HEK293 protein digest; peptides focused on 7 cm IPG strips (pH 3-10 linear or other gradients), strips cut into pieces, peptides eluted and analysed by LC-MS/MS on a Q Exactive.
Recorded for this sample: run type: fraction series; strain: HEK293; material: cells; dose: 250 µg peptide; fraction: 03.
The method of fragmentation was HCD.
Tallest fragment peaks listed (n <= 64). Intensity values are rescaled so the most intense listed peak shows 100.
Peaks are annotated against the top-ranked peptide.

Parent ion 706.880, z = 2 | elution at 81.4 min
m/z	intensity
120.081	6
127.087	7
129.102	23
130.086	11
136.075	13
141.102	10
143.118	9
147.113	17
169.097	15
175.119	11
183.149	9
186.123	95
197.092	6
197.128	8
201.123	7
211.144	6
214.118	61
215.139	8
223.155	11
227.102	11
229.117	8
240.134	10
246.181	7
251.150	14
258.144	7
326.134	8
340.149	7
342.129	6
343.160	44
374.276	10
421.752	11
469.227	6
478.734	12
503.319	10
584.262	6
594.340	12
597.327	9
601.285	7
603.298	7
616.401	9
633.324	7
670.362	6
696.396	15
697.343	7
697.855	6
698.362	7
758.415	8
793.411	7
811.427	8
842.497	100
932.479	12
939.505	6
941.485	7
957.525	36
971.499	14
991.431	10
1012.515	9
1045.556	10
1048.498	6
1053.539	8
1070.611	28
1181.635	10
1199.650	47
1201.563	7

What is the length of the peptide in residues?
12 residues.

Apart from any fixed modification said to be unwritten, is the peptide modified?
Yes, it bears deamidation on Q9.

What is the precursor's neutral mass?
1411.745 Da; that is (m/z − 1.00728) times 2.

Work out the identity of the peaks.
129.102 → y1-H2O
130.086 → y1-NH3
147.113 → y1
186.123 → a2
197.092 → b2-NH3
201.123 → int. VE-CO
214.118 → b2
227.102 → int. PE
229.117 → int. VE
246.181 → y2
258.144 → int. Q(+0.98)K
326.134 → b3-NH3
342.129 → int. DPE
343.160 → b3
374.276 → y3
421.752 → y7++
469.227 → int. PEIQ(+0.98)
503.319 → y4
597.327 → int. PEIQ(+0.98)K
616.401 → y5
696.396 → int. PEIQ(+0.98)KV
842.497 → y7
939.505 → y8-H2O
957.525 → y8
1070.611 → y9
1181.635 → y10-H2O
1199.650 → y10

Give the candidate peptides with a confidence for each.
NVEIDPEIQ(+0.98)KVK
Probability: 99%

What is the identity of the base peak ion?
The annotation at m/z 842.497 is y7, which stands for the last 7 residues (PEIQKVK), charge 1+.

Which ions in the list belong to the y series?
y1, y2, y3, y4, y5, y7, y8, y9 and y10.

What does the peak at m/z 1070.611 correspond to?
That's y9 at m/z 1070.611, in other words the last 9 residues (IDPEIQKVK), charge 1+.